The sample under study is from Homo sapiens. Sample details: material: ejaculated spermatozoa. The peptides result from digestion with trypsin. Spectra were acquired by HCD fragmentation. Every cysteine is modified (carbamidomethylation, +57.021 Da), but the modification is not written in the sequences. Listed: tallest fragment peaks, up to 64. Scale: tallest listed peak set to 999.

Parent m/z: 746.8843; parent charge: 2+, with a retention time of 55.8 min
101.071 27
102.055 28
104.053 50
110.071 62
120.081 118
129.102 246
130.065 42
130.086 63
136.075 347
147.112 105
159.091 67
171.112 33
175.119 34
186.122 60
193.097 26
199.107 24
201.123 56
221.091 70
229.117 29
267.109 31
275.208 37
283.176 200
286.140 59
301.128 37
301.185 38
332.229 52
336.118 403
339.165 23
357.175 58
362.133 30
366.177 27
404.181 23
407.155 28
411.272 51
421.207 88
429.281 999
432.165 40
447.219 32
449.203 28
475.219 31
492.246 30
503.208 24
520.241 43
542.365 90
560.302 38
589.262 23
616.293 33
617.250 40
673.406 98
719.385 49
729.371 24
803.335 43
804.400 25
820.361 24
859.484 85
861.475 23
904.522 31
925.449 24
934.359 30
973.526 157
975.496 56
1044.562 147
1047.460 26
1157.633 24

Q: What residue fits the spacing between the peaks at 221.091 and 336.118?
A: Spacing 115.027 -> aspartate (D), residue mass 115.027.

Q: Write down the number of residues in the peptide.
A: Residue count: 13.

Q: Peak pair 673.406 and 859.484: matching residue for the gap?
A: Spacing 186.078 -> tryptophan (W), residue mass 186.079.

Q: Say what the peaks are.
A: 104.053 (imm. M) | 129.102 (y1-18) | 130.086 (y1-17) | 136.075 (imm. Y) | 147.112 (y1) | 159.091 (imm. W) | 186.122 (internal GK) | 193.097 (a2) | 201.123 (internal DL-28) | 221.091 (b2) | 229.117 (internal DL) | 275.208 (y2) | 283.176 (internal PGK) | 286.140 (internal GDL) | 301.128 (internal NW) | 332.229 (y3) | 336.118 (b3) | 357.175 (internal GDLA) | 411.272 (y4-18) | 421.207 (a4) | 429.281 (y4) | 432.165 (internal NWM) | 449.203 (b4) | 492.246 (a5) | 503.208 (internal ANWM) | 520.241 (b5) | 542.365 (y5) | 617.250 (b6-17) | 673.406 (y6) | 803.335 (b7-17) | 820.361 (b7) | 859.484 (y7) | 973.526 (y8) | 1044.562 (y9) | 1047.460 (b9-17)

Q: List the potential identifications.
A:
  YGDLANWMIPGKK (99%)